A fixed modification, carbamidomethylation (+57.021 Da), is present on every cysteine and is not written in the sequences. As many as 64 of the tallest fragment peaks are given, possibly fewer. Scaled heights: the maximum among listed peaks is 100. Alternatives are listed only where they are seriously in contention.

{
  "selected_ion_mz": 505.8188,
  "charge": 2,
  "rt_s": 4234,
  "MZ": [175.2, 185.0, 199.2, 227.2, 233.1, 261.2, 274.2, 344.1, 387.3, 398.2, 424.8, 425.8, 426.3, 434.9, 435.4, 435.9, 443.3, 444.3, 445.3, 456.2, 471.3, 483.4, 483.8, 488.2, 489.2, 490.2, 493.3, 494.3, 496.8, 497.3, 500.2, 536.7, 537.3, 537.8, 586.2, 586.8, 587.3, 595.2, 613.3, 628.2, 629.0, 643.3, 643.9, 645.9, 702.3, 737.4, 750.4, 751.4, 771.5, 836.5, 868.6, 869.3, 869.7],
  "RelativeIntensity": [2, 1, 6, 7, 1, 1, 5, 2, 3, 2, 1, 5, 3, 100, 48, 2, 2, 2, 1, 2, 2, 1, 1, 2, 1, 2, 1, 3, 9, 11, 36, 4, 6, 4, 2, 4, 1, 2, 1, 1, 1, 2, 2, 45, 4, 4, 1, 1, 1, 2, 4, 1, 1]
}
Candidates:
1. AAPGTLILVR	confident
PTMs: none
Chemical formula: C46H83N13O12
Monoisotopic mass: 1009.6284 Da
Share of listed intensity explained: 45%
Bond coverage: 4 of 9
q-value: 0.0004
Protein match: phosphoglycerate mutase (2,3-diphosphoglycerate-dependent) (AB1Y20_013075, A0AB34IKE2)
Residues: 28-37
Observed mass: 1009.623 Da
Residues the ladder does not order: P3-L6, V9-R10
Peak identities:
mz,ion
434.9,y8²⁺
500.2,y4
496.8,parent-H2O²⁺
274.2,y2
737.4,b8
868.6,y8
494.3,b6-NH3
387.3,y3

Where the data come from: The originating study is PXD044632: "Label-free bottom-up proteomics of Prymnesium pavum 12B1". The sample was taken from Prymnesium parvum. Conditions of this sample: strain: 12B1; material: lyophilized cell pellet; extract: tryptic peptides (urea/SDS lysate). Cleaved with trypsin. Instrument: Orbitrap Fusion, CID. Fragment m/z values are accurate only to about 0.5.